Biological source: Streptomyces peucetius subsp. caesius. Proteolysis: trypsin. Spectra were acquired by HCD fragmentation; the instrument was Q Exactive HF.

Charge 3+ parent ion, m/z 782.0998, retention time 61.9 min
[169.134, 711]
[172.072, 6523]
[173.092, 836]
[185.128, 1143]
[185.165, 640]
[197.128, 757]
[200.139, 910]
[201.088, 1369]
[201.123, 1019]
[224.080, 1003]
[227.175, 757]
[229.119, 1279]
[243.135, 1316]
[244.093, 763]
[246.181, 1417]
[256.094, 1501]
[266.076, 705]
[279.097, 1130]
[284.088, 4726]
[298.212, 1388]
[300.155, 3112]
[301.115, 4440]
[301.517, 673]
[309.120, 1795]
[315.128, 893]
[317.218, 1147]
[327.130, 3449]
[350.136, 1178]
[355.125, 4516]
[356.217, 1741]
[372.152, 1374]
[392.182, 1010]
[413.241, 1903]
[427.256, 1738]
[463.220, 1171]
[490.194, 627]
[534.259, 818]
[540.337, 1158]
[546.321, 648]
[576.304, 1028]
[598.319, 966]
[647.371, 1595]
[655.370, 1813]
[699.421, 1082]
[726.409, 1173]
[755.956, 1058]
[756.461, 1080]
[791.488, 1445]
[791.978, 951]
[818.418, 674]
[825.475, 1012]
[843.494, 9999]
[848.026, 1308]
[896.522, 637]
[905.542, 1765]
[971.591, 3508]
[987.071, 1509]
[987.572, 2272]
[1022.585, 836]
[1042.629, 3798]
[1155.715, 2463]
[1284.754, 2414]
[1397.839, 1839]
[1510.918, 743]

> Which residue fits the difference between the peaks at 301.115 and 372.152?
Observed 71.037, residue mass 71.037, matched to alanine (A).

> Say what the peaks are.
internal-PV-28 169.134 | b2 172.072 | internal-TA 173.092 | internal-LA 185.128 | internal-PV 197.128 | internal-AK 200.139 | internal-EA 201.088 | internal-VT 201.123 | internal-LL 227.175 | internal-DL 229.119 | internal-LE 243.135 | internal-NE 244.093 | y2 246.181 | internal-YD 279.097 | b3-17 284.088 | internal-LAL 298.212 | internal-DLA 300.155 | b3 301.115 | internal-NEA 315.128 | y3 317.218 | internal-AYD 350.136 | b4-17 355.125 | internal-LLE 356.217 | b4 372.152 | internal-YDL 392.182 | y9-18(2+) 413.241 | internal-ALLE 427.256 | internal-AYDL 463.220 | y6 546.321 | y7 647.371 | y14(2+) 699.421 | y15(2+) 755.956 | y15(2+) iso1 756.461 | y16(2+) 791.488 | y9-18 825.475 | y9 843.494 | y17(2+) 848.026 | y18-18(2+) 896.522 | y18(2+) 905.542 | y10 971.591 | y19(2+) 987.071 | y19(2+) iso1 987.572 | y20(2+) 1022.585 | y11 1042.629 | y12 1155.715 | y13 1284.754 | y14 1397.839 | y15 1510.918

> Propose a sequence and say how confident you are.
GNEAYDLALLELAKPVTGTAAVK [firm, 99%]

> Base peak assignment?
The identity of the m/z 843.494 peak is y9: the last 9 residues (PVTGTAAVK), charge 1+.

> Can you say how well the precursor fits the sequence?
We calculate m/z 782.0968, so the error is +3.8 ppm.

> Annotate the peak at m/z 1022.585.
For m/z 1022.585, the assignment is y20(2+): the last 20 residues (AYDLALLELAKPVTGTAAVK), charge 2+.